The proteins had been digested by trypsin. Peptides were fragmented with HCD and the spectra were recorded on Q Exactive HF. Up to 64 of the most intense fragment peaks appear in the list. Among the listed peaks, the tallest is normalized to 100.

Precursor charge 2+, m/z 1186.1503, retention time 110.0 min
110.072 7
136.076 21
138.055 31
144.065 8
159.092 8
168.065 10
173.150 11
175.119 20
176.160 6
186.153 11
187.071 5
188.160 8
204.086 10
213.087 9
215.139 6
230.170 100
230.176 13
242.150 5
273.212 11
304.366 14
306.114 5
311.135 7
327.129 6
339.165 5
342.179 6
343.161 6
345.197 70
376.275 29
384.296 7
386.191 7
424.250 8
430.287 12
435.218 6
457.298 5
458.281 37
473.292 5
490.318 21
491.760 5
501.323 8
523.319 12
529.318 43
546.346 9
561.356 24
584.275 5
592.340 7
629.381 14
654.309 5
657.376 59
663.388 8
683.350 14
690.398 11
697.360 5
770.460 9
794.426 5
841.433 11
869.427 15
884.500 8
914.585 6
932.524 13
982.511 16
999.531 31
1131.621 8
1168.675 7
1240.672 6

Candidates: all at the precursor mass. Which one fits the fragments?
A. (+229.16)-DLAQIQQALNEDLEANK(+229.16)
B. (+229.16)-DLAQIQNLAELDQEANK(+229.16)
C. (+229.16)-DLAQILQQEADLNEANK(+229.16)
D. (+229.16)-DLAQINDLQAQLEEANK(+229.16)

Answer: D

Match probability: 0.99
Peak labels: 376.275 [y1], 490.318 [y2], 561.356 [y3], 690.398 [y4], 932.524 [y6], 1131.621 [y8], 345.197 [b1], 458.281 [b2], 529.318 [b3], 657.376 [b4], 770.460 [b5], 884.500 [b6], 999.531 [b7], 1240.672 [b9], 473.292 [y2-NH3], 982.511 [b7-NH3], 430.287 [a2], 501.323 [a3], 629.381 [a4], 242.150 [QI internal], 343.161 [IND internal], 230.170 [intact tag]